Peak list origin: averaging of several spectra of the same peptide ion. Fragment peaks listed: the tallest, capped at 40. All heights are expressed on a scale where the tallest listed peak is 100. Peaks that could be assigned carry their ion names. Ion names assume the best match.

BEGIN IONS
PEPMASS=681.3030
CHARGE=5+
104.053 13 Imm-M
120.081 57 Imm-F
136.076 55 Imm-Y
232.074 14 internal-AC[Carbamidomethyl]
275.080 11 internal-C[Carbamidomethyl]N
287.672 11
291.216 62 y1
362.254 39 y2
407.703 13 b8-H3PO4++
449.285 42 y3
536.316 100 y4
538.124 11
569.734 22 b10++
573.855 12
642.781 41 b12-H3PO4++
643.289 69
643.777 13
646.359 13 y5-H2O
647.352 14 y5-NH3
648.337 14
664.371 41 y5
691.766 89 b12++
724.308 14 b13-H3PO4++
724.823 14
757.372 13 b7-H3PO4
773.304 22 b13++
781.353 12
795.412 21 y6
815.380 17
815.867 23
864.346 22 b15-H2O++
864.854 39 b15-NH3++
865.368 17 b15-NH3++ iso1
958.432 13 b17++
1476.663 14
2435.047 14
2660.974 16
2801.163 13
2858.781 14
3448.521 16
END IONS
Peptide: [iTRAQ4plex]-RGTGGDS[Phospho]GPEEDYLSLGAEAC[Carbamidomethyl]NFMQSSAK[iTRAQ4plex]
Estimated confidence: 80%
Close rivals: [iTRAQ4plex]-RGT[Phospho]GGDSGPEEDYLSLGAEAC[Carbamidomethyl]NFMQSSAK[iTRAQ4plex] (10%)
The doubt is over which residue is modified.
Protein match: Synaptopodin-2 (Synpo2, Q91YE8) | Protein positions: 713-741

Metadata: Derived from Mus musculus. Note that fragmentation was by HCD.